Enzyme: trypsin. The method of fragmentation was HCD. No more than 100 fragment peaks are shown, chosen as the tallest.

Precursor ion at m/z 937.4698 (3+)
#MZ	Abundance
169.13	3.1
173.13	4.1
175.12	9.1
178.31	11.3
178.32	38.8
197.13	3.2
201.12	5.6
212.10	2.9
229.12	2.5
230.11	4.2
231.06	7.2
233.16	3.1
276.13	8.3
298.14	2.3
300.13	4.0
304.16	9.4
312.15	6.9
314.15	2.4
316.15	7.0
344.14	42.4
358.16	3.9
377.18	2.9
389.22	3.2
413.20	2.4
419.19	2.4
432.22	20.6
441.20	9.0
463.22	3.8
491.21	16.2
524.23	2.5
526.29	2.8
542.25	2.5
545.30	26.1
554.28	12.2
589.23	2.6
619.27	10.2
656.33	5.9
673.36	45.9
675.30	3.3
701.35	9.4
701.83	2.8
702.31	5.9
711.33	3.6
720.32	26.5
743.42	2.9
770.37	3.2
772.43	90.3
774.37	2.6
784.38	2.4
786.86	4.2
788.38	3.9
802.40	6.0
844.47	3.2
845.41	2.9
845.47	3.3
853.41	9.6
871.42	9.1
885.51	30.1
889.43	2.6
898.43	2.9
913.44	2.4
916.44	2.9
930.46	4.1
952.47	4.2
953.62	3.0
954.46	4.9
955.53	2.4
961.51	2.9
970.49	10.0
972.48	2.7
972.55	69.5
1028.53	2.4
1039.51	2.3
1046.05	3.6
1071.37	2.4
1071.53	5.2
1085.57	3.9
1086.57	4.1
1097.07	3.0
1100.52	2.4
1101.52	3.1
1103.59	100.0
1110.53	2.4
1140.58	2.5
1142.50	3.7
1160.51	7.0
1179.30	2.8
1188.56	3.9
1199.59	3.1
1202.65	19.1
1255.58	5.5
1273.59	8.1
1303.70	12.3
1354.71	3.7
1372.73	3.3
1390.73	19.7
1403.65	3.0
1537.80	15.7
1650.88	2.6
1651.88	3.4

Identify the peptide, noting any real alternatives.
DDLFQTPVDELFSTVMSIVQIQER (very strong)

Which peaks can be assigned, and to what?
{"169.13": "int(PV-CO)", "173.13": "int(TV-CO)", "175.12": "y1", "197.13": "int(PV)", "201.12": "int(TV)", "212.10": "int(QT-H2O)", "229.12": "int(DL)", "230.11": "int(QT)", "231.06": "b2", "276.13": "int(FQ)", "304.16": "y2", "312.15": "int(PVD)", "316.15": "a3", "344.14": "b3", "358.16": "int(DEL)", "377.18": "int(FQT)", "389.22": "int(LFQ)", "413.20": "int(TPVD)", "419.19": "int(STVM)", "432.22": "y3", "441.20": "int(PVDE)", "463.22": "a4", "491.21": "b4", "545.30": "y4", "554.28": "int(PVDEL)", "619.27": "b5", "656.33": "y5-NH3", "673.36": "y5", "701.35": "int(PVDELF)", "702.31": "b6-H2O", "720.32": "b6", "772.43": "y6", "885.51": "y7", "898.43": "b8-H2O", "916.44": "b8", "955.53": "y8-NH3", "972.55": "y8", "1046.05": "y18^2+", "1085.57": "y9-H2O", "1086.57": "y9-NH3", "1103.59": "y9", "1142.50": "b10-H2O", "1160.51": "b10", "1202.65": "y10", "1255.58": "b11-H2O", "1273.59": "b11", "1303.70": "y11", "1372.73": "y12-H2O", "1390.73": "y12", "1403.65": "b12-NH3", "1537.80": "y13", "1650.88": "y14", "1651.88": "y14 isotope"}

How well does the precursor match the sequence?
The m/z calculates to 937.4687, so the error is +1.1 ppm.

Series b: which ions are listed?
b2, b3, b4, b5, b6, b8, b10 and b11.